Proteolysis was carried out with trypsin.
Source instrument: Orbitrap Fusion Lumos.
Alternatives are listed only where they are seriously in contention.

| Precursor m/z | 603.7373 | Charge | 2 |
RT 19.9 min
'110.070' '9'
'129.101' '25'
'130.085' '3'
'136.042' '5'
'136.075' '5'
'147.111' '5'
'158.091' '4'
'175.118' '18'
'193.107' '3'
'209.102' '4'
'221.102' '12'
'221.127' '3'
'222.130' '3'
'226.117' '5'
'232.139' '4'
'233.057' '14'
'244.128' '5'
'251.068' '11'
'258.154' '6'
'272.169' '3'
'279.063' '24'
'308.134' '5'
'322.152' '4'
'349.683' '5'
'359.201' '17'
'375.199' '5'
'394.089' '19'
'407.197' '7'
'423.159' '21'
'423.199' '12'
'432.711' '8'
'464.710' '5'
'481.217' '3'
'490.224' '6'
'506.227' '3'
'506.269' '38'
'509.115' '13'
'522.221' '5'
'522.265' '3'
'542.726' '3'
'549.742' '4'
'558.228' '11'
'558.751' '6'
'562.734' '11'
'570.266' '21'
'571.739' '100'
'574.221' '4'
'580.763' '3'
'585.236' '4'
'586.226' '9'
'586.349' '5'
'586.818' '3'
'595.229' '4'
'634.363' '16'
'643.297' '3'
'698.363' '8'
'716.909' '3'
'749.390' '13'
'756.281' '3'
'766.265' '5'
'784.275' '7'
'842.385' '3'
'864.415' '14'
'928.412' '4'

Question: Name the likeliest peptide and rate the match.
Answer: M[Dioxidation]DDDKFTM[Oxidation]R 90%

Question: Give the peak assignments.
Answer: {"175.12": "y1", "322.15": "y2", "423.20": "y3", "570.27": "y4", "698.36": "y5", "349.68": "y5++", "407.20": "y6++", "928.41": "y7", "464.71": "y7++", "522.22": "y8++", "279.06": "b2", "394.09": "b3", "509.12": "b4", "784.28": "b6", "158.09": "y1-NH3", "258.15": "y2-CH4SO", "359.20": "y3-CH4SO", "506.27": "y4-CH4SO", "634.36": "y5-CH4SO", "749.39": "y6-CH4SO", "375.20": "y6-CH4SO++", "864.42": "y7-CH4SO", "432.71": "y7-CH4SO++", "490.22": "y8-CH4SO++", "766.27": "b6-H2O", "136.04": "a1", "251.07": "a2", "756.28": "a6", "571.74": "p-CH4SO++", "595.23": "p-NH3++"}

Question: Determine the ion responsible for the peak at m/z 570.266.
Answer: The peak at m/z 570.266 is assigned to y4, which represents the last 4 residues (FTMR), charge 1+.

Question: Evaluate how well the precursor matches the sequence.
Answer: Since the calculated m/z is 603.7419, the error works out to -7.6 ppm.